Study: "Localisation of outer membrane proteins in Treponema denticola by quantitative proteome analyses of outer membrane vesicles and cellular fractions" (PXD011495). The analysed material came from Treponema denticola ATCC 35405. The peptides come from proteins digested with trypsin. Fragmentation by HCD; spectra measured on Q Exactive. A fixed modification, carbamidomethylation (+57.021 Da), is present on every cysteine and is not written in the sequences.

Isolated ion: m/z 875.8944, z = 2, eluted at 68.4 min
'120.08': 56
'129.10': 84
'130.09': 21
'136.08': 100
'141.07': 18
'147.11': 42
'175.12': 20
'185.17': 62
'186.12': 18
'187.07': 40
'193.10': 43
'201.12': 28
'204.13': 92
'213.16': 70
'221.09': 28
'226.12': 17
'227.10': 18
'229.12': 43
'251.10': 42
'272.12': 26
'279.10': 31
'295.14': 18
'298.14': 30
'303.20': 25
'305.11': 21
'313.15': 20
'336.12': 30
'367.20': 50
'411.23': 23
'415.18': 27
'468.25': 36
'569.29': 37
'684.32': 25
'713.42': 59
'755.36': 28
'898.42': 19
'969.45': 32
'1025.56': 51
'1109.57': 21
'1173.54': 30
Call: ADIDYGFAE[Methyl]ADTTYGK (very likely)
Mods: methylation on E9 | Calculated mass: 1749.7734 Da | Mass error: +0.5 ppm | Matched intensity: 66% | Bonds covered: 12 of 15 | Protein match: Small ribosomal subunit protein uS3 (rpsC, Q73PM6)
Marked peaks:
'120.08': 56 imm(F)
'129.10': 84 y1-H2O
'130.09': 21 y1-NH3
'136.08': 100 imm(Y)
'141.07': 18 n/a
'147.11': 42 y1
'175.12': 20 n/a
'185.17': 62 n/a
'186.12': 18 y2-H2O
'187.07': 40 b2
'193.10': 43 int(YG-CO)
'201.12': 28 int(DI-CO)
'204.13': 92 y2
'213.16': 70 n/a
'221.09': 28 int(YG)
'226.12': 17 n/a
'227.10': 18 n/a
'229.12': 43 int(DI)
'251.10': 42 int(DY-CO)
'272.12': 26 n/a
'279.10': 31 int(DY)
'295.14': 18 n/a
'298.14': 30 n/a
'303.20': 25 n/a
'305.11': 21 n/a
'313.15': 20 n/a
'336.12': 30 int(DYG)
'367.20': 50 y3
'411.23': 23 n/a
'415.18': 27 b4
'468.25': 36 y4
'569.29': 37 y5
'684.32': 25 y6
'713.42': 59 n/a
'755.36': 28 y7
'898.42': 19 y8
'969.45': 32 y9
'1025.56': 51 n/a
'1109.57': 21 n/a
'1173.54': 30 y11